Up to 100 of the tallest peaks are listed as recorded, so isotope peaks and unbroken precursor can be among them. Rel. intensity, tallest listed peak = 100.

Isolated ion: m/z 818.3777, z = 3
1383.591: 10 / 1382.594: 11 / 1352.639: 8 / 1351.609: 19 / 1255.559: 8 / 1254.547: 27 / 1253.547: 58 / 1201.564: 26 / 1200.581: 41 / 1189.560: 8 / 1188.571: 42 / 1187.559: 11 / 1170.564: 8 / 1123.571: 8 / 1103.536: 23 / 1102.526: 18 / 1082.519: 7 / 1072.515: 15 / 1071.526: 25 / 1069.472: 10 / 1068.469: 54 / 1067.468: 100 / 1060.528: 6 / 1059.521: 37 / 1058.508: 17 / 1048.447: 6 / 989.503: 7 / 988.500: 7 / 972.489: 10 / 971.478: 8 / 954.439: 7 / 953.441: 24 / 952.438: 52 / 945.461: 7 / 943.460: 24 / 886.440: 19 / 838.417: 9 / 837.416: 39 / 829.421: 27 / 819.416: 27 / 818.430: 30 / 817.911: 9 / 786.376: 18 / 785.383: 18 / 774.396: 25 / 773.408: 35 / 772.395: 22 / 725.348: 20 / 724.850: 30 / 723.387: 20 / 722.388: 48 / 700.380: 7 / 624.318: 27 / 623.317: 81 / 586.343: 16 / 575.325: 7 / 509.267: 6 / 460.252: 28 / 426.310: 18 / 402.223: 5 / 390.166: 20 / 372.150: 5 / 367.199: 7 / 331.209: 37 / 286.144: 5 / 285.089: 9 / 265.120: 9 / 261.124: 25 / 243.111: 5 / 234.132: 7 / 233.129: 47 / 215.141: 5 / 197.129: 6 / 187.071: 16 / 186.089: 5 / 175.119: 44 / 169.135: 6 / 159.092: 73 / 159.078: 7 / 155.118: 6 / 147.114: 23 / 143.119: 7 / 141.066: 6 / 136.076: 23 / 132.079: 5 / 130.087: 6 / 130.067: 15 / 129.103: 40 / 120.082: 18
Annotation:
Y immonium: 136.076
internal-GE-28: 159.078
W immonium: 159.092
y1: 175.119
internal-GQ: 186.089
internal-GE: 187.071
internal-GGQ: 243.111
y3: 331.209
internal-EGGQ: 372.150
b4: 426.310
y4: 460.252
b5: 586.343
y5: 623.317
y5 M+1: 624.318
b7: 700.380
y6: 722.388
y6 M+1: 723.387
b8: 829.421
y7: 837.416
y7 M+1: 838.417
b9: 886.440
b10: 943.460
y8: 952.438
y8 M+1: 953.441
y8 M+2: 954.439
y9: 1067.468
y9 M+1: 1068.469
y9 M+2: 1069.472
b11: 1071.526
b12: 1200.581
y10: 1253.547
y10 M+1: 1254.547
y10 M+2: 1255.559
y11: 1382.594
y11 M+1: 1383.591
Possible identities:
1) KLALC(+57.02)GGEGGQEWDDDVYEGVR - 99%
PTMs: carbamidomethylation on C5; Formula: C104H157N29O38S; Monoisotopic mass: 2452.0965 Da; Precursor error: +6.0 ppm; Explained intensity: 55%; Bonds covered: 16 of 21; Neutral mass: 2452.111 Da; Order taken from the database: K1-L4, G20-V21

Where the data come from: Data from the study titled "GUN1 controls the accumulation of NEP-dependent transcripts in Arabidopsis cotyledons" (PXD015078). The sample derives from Arabidopsis thaliana. Experimental condition: strain: Col-0; genotype: wild type; material: seedlings (cotyledons); treatment: none (no lincomycin); time: 6 days after sowing; extract: soluble protein fraction. Proteins were subjected to digestion with trypsin. Acquisition was done on Q Exactive.